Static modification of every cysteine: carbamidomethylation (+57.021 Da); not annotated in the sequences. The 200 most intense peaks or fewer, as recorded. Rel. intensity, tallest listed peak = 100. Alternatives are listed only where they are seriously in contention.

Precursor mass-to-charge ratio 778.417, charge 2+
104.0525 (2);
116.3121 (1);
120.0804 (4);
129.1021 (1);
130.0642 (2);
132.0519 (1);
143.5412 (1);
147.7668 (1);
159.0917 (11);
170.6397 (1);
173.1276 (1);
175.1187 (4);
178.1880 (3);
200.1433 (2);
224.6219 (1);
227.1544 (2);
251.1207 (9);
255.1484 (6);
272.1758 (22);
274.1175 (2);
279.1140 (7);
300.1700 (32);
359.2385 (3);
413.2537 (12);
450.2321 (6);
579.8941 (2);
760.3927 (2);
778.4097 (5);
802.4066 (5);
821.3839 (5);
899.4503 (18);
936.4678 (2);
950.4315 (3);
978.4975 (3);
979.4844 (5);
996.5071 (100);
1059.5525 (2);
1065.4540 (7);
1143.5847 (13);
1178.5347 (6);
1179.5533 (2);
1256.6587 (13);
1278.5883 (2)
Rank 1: WLLFPPGQEEALR, probability 99%
Modifications: none | Chemical formula: C74H110N18O19 | Calculated mass: 1554.8195 Da | Matched intensity: 77% | Backbone bonds with an ion: 7 of 12 | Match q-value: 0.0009 | Precursor neutral mass: 1554.819 Da | Residues whose order the peaks leave open: W1-L2, G7-E10, A11-L12
Peak annotations: 120.0804: imm F, 159.0917: imm W, 175.1187: y1, 272.1758: a2, 300.1700: b2, 359.2385: y3, 413.2537: b3, 450.2321: y8^2+, 778.4097: precursor^2+, 802.4066: y7, 899.4503: y8, 978.4975: y9-H2O, 979.4844: y9-NH3, 996.5071: y9, 1143.5847: y10, 1256.6587: y11

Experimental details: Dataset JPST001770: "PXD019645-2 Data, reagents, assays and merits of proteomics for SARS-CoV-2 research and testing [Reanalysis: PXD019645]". Enzyme: trypsin. These spectra were measured on Orbitrap Fusion Lumos.